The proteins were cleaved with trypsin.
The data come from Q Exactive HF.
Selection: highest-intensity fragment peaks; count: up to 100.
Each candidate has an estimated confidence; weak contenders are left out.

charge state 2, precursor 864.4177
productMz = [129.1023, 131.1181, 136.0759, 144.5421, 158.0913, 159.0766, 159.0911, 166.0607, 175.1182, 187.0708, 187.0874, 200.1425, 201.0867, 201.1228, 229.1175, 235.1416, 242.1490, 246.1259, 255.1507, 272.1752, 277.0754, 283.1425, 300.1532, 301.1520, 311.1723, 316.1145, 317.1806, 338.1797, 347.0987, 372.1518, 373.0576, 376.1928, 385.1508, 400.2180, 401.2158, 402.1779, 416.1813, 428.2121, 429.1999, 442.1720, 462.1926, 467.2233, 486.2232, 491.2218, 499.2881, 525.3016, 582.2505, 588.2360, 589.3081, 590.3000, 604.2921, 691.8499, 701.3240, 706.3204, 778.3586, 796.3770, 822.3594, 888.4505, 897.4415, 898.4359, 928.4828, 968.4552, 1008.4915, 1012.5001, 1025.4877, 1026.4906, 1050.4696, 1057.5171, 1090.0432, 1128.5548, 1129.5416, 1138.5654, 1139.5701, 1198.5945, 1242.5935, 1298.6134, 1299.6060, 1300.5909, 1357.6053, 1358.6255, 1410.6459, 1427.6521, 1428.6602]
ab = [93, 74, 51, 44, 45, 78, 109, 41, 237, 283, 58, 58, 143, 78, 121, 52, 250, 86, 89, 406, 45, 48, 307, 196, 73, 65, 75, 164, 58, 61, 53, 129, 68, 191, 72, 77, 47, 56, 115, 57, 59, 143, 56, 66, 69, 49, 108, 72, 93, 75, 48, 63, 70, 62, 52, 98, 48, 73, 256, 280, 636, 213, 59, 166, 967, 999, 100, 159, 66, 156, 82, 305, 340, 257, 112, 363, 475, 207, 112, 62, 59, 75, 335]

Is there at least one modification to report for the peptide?
None to report.

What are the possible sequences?
1) WIADNAEPLNIDSNR (99%)

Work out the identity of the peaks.
175.12 y1, 376.19 y3, 491.22 y4, 604.29 y5, 928.48 y8, 1057.52 y9, 1128.55 y10, 1242.59 y11, 1357.61 y12, 1428.66 y13, 486.22 b4, 158.09 y1-NH3, 701.32 y6-NH3, 1410.65 y13-H2O, 706.32 y13-NH3 2+, 272.18 a2, 300.15 int(IAD), 372.15 int(ADNA), 159.09 imm W

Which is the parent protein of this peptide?
Carboxylesterase (BATR1942_06670, A0ABN3ZDQ0), residues 135 to 149.

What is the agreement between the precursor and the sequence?
The calculated m/z is 864.4210, so the error is -3.8 ppm.